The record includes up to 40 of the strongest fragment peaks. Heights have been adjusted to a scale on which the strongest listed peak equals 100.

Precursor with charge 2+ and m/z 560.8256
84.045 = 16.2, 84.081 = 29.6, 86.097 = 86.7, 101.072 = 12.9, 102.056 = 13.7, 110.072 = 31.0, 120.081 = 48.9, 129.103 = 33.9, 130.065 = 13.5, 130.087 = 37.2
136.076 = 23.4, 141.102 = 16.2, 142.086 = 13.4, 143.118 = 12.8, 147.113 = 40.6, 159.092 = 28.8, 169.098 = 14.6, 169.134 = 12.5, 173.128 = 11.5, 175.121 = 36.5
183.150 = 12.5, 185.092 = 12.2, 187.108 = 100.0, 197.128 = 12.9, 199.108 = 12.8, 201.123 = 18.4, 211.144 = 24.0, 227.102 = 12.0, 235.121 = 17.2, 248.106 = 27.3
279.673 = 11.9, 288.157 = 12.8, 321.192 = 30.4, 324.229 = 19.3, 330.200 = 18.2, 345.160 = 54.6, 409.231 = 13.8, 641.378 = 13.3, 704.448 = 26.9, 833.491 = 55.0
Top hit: TK[Carboxymethyl]EAVVFLR (confidence 30%); none of these (confidence 70%)
Fragment matches:
  84.045 imm E-H2O
  86.097 imm L/I
  102.056 imm E
  120.081 imm F
  175.121 y1
  288.157 b2
  704.448 y6
  833.491 y7

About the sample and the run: Species listed for the study: Caenorhabditis elegans and Homo sapiens. Digestion of the proteins employed trypsin. Recorded with HCD fragmentation (instrument: Q Exactive HF).